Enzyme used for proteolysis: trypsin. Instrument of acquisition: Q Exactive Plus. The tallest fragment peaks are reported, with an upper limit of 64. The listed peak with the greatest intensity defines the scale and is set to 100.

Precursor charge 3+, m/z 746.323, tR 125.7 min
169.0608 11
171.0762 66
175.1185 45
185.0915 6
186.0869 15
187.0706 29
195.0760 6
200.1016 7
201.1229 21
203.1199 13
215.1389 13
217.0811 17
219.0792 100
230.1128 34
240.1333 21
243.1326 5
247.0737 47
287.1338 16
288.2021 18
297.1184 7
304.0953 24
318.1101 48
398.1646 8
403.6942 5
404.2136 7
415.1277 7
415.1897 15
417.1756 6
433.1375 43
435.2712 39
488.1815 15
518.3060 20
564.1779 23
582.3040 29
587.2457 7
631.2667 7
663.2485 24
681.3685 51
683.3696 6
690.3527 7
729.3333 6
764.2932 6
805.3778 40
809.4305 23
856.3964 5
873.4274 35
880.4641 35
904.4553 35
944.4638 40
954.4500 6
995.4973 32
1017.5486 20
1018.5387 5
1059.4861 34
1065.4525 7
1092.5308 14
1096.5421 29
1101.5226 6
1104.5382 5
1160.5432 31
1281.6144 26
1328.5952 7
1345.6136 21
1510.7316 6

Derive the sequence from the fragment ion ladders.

With a charge of 3+, the precursor at m/z 746.323 amounts to 2235.947 Da as a neutral molecule.

y series, C-terminal residue first, counted from water plus a proton (19.018):
y1 175.1185: +156.1007 = R
y2 288.2021: +113.0836 = L/I
y3 435.2712: +147.0691 = F
y4 582.3040: +147.0328 = M(+15.99)
y6 873.4274: +291.1234 = a gap (could be Q + Y, in either order)
y7 944.4638: +71.0364 = A
y8 1059.4861: +115.0223 = D
y9 1160.5432: +101.0571 = T
y11 1345.6136: +185.0704 = a gap (could be A + N, or G + Q, in either order)
The gap from the last y ion to the whole peptide (MH+) is 891.34, which corresponds to an unresolved gap

Start at 1.007 (a proton) and follow the b series from the N-terminus:
b2 247.0737: +246.0664 = a gap (could be D + M, in either order)
b3 304.0953: +57.0216 = G
b4 433.1375: +129.0422 = E
b5 564.1779: +131.0404 = M
b6 663.2485: +99.0706 = V
b7 764.2932: +101.0447 = T

Given the precursor mass, the b ion at 764.2932 and the y ion at 1345.6136 break bonds that are 128.05 apart: Q

Putting the steps together: (246.0664 Da)GEMVTQ(185.0704 Da)TDA(291.1234 Da)M[Oxidation]FLR. This is not a full sequence. Mass does not tell L from I, so L stands for either.

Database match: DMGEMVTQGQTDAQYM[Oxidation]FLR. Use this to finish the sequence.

DM weighs 246.067, for the gap of 246.0664.
GQ weighs 185.080, for the gap of 185.0704.
QY weighs 291.122, for the gap of 291.1234.
The peptide's calculated mass is 2235.960 Da.

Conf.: 90%
Interpreted peaks:
mz,ion
219.08,a2
681.37,y5-CH4SO
318.11,int. MGE
247.07,b2
175.12,y1
433.14,b4
944.46,y7
435.27,y3
873.43,y6
880.46,y7-CH4SO
230.11,int. TQ
1059.49,y8
995.50,y8-CH4SO
1160.54,y9
1096.54,y9-CH4SO
582.30,y4
187.07,int. GE
1281.61,y11-CH4SO
663.25,b6
304.10,b3
564.18,b5
809.43,y6-CH4SO
201.12,int. VT
1345.61,y11
518.31,y4-CH4SO
288.20,y2
217.08,int. TD
287.13,int. TQG
186.09,int. QG
415.19,int. TQGQ
169.06,int. GE-H2O
1328.60,y11-NH3
200.10,int. AQ
415.13,b4-H2O
764.29,b7
417.18,int. GEMV
1510.73,y13-CH4SO
856.40,y6-NH3